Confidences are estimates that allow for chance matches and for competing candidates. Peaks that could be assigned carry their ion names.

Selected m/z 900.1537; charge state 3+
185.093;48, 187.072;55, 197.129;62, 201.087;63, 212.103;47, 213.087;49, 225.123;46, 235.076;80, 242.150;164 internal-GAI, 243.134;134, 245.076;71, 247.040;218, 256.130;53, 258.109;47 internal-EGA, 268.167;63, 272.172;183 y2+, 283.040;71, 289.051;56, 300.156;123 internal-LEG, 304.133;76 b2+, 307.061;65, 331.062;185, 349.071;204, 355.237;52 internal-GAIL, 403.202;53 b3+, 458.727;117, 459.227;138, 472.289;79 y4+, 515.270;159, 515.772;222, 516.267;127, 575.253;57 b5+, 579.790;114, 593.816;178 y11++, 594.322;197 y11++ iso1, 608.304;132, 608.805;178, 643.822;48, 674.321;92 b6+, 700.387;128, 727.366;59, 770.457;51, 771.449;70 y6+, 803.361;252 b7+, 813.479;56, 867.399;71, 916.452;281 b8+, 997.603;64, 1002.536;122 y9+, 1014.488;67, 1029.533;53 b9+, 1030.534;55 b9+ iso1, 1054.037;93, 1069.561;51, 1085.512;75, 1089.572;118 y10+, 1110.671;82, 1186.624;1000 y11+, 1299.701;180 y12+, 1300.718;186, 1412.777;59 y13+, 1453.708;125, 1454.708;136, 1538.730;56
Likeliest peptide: [+57.0215]-VM[+15.9949]VDGVELLEGAILPSGSSWLSLPR
Probability correct: 85%
Competing matches: n/a
PTMs: carbamidomethylation on the N-terminus and oxidation on M2
Elemental formula: C120H196N30O38S
Calculated monoisotopic mass: 2697.4048 Da
Bonds covered: 15 of 24
Measured neutral mass: 2697.439 Da
Stretches of unproven order: V1-M2, D4-G5, E10-A12, G17-S19, W20-L21, S22-L23, P24-R25

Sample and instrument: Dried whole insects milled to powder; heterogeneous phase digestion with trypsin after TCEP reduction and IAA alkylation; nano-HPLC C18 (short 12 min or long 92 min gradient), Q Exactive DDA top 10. Experimental condition: material: dried whole insect powder. The sample was digested using trypsin. The measurements were made on Q Exactive HF.